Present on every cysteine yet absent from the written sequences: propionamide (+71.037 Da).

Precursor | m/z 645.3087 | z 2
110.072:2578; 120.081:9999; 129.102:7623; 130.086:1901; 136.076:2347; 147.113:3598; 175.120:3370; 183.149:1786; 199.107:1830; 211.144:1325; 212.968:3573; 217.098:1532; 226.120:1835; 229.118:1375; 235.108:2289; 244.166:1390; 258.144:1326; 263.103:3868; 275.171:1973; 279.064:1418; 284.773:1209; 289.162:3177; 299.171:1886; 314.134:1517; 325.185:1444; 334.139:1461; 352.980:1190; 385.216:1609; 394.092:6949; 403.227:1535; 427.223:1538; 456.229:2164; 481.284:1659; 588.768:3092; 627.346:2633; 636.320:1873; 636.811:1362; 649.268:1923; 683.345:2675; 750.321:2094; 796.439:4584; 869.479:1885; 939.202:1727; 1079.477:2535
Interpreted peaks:
175.120 → y1+
183.149 → a2+
211.144 → b2+
289.162 → y2+
427.223 → b4+
588.768 → y10++
649.268 → y5+
750.321 → y6+
1079.477 → y9+
ID: LPTDLTACDNR - high
Mods: only the fixed ones | Chemical formula: C52H88N16O20S | Calculated monoisotopic mass: 1288.6082 Da | Error: -4.1 ppm | Backbone bonds with an ion: 7 of 10 | Order not shown by the fragments: T3-D4, A7-D9

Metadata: Sample: Bos taurus. Sample details: strain: German Holstein; material: kidney cortex and medulla; medium: total mixed ration, 15% crude protein. The digestion used trypsin. The mass spectrometer used for acquisition was Q Exactive HF.